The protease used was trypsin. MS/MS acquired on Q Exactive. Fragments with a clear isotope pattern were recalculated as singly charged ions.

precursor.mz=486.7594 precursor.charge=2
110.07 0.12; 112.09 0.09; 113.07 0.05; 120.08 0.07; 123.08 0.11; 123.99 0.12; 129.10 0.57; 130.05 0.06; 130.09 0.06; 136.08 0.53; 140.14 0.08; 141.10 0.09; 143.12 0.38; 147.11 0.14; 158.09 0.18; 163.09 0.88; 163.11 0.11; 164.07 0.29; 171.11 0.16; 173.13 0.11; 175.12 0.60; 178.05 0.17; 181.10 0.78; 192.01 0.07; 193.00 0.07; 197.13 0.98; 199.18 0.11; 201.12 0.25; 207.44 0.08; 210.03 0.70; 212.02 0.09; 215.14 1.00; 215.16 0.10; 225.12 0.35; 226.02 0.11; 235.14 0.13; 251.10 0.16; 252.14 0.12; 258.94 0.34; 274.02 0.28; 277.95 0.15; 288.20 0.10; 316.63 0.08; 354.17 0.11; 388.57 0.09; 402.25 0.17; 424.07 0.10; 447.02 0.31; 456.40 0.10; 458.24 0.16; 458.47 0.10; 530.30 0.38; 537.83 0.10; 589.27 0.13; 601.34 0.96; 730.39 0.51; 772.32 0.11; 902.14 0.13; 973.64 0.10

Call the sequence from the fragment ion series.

Precursor m/z 486.7594, charge 2+, neutral mass 971.504 Da.

y series (read from the C-terminus; start 19.018, water plus a proton):
y1 175.12: +156.10 = R
y2 288.20: +113.08 = L/I
y3 402.25: +114.05 = N
y4 530.30: +128.05 = Q
y5 601.34: +71.04 = A
y6 730.39: +129.05 = E
From the last y ion to the whole peptide (MH+): 242.12 = maybe E + L/I, or K + N; order not shown

Result: [242.12 Da]EAQNLR, incomplete where a mass is shown. Leu and Ile weigh the same, so both are written L.

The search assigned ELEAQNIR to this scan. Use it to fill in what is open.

242.12 = EL (calculated 242.127)
Calculated mass 971.504 Da; observed 971.504 Da.

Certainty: 0.99
Matched peaks:
215.14	a_2
601.34	y_5
175.12	y_1
730.39	y_6
530.30	y_4
225.12	b_2-H2O
158.09	y_1-NH3
402.25	y_3
354.17	b_3-H2O
288.20	y_2
112.09	Imm-R-NH3